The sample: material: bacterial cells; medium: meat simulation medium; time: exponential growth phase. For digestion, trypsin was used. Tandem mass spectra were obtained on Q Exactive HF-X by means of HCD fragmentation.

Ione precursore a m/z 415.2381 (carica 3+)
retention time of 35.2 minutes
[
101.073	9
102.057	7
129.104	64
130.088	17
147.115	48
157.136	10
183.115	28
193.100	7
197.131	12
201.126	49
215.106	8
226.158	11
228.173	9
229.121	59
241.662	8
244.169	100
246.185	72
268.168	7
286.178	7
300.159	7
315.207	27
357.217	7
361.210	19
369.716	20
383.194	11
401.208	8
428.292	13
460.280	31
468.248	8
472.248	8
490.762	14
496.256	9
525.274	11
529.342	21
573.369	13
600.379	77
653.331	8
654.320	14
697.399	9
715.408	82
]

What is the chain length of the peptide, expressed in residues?
11 residues long.

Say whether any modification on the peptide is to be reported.
No reportable modification.

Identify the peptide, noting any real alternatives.
QIKDGEIVDVK, 99%

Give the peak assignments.
| m/z | ion |
|---|---|
| 147.115 | y1 |
| 246.185 | y2 |
| 361.210 | y3 |
| 460.280 | y4 |
| 573.369 | y5 |
| 129.104 | y1-H2O |
| 130.088 | y1-NH3 |
| 228.173 | y2-H2O |
| 468.248 | b4-NH3 |
| 525.274 | b5-NH3 |
| 653.331 | b6-H2O |
| 654.320 | b6-NH3 |
| 490.762 | b9-H2O++ |
| 101.073 | a1 |
| 357.217 | internal-IKD |
| 102.057 | immonium E |
Apparently also in the isolation window: LDATLAPK (2+, m/z 414.75): b2 229.121, y2 244.169, b3 300.159, y3 315.207, b4 401.208, y4 428.292, y5 529.342, y6 600.379, y7 715.408